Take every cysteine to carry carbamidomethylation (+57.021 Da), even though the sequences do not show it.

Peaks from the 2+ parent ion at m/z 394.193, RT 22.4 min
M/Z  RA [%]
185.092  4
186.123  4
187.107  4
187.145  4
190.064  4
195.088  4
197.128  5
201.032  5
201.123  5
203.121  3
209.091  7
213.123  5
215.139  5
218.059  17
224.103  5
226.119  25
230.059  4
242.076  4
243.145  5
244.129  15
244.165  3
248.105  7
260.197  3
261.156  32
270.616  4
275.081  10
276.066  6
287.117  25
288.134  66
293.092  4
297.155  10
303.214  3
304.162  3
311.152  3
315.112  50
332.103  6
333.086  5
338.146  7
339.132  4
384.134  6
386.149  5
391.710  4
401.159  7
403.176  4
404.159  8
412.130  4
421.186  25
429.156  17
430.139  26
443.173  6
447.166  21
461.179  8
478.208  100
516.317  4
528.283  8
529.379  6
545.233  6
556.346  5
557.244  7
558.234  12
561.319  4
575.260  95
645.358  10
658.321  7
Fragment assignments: y2 +NK at 261.16; y3 +C at 421.19; y4 +G at 478.21; y5 +P at 575.26; y5++ at 288.13; b2 +[Acetyl]-AV at 213.12; y2-H2O at 243.15; y2-NH3 at 244.13; y3-H2O at 403.18; y3-NH3 at 404.16; y4-NH3 at 461.18; y5-NH3 at 558.23; int GC-CO at 190.06; int VP at 197.13; int GC at 218.06; int CN at 275.08; int PGC at 315.11; int GCN at 332.10; int PGCN at 429.16
What it could be:
1. [Acetyl]-AVPGCNK, 99%
PTMs: acetylation on the N-terminus | Molecular formula: C32H54N10O11S | Monoisotopic mass: 786.3694 Da | Cleavages seen: 4 of 6 | From protein: Protein SREK1IP1 (SREK1IP1, Q8N9Q2) | Taxon: Homo sapiens | Neutral mass: 786.371 Da

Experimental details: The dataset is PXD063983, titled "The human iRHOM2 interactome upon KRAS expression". Sample species: Homo sapiens. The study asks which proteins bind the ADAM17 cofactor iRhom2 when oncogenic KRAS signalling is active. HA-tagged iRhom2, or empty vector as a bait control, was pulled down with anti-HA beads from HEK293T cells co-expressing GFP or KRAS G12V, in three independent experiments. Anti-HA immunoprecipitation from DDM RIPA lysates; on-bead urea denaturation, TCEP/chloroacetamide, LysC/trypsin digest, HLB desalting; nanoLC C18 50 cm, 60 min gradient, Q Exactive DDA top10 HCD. Experimental condition: material: cells (anti-HA immunoprecipitate); genotype: HA-iRhom2 wild type; treatment: KRAS G12V expression; medium: DMEM high glucose with 10% FBS; extract: anti-HA pull-down, on-bead tryptic digest. The digestion used trypsin. Spectra were recorded on Q Exactive using HCD fragmentation.